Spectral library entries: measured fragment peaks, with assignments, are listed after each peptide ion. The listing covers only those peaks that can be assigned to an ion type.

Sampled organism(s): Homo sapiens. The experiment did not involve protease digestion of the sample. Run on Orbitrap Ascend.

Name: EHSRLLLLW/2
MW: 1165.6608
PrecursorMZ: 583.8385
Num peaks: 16
159.092 9 immonium W
205.097 23 y(1)
249.099 6 b(2)-H2O
267.109 7 b(2)
318.181 18 y(2)
359.704 7 b(6)-H2O^2
605.317 7 b(5)-H2O
718.401 16 b(6)-H2O
736.412 28 b(6)
821.504 7 a(7)
831.484 37 b(7)-H2O
849.496 100 b(7)
900.564 13 y(7)
934.590 12 a(8)
944.568 15 b(8)-H2O
962.579 76 b(8)
Confidence: near certain, 99%

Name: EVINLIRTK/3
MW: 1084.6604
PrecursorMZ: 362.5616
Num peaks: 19
129.102 6 y(1)-H2O
130.086 3 y(1)-NH3
200.140 25 internal IN-CO
201.124 21 a(2)
211.108 8 b(2)-H2O
228.135 17 internal IN
259.177 6 y(4)^2
341.219 3 internal INL
387.234 3 y(3)-NH3
404.262 19 y(3)
497.318 3 internal NLIR
499.336 4 y(4)-H2O
500.319 5 y(4)-NH3
517.346 67 y(4)
630.431 75 y(5)
727.447 36 y(6)-NH3
744.474 100 y(6)
840.532 6 y(7)-NH3
857.559 25 y(7)
Confidence: near certain, 99%

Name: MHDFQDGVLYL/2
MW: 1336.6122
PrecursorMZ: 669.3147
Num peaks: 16
120.081 7 immonium F
132.102 3 y(1)
136.076 62 immonium Y
269.108 5 b(2)
277.156 6 y(2)-H2O
295.166 35 y(2)
384.135 4 b(3)
465.694 5 b(8)^2
659.262 5 b(5)
774.292 8 b(6)
831.310 23 b(7)
902.382 16 a(8)
930.378 100 b(8)
1025.451 3 b(9)-H2O
1043.464 87 b(9)
1206.531 10 b(10)
Confidence: near certain, 99%

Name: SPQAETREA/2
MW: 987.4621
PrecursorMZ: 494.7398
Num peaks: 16
157.097 19 a(2)
185.092 13 b(2)
201.087 4 y(2)-H2O
226.119 10 internal PQ
295.140 5 b(3)-H2O
313.151 4 b(3)
384.188 4 b(4)
393.691 25 y(7)-H2O^2
442.710 9 y(8)-NH3^2
476.247 25 y(4)
605.289 37 y(5)
676.327 98 y(6)
787.355 21 y(7)-NH3
804.386 71 y(7)
901.439 100 y(8)
988.472 45 precursor
Confidence: near certain, 99%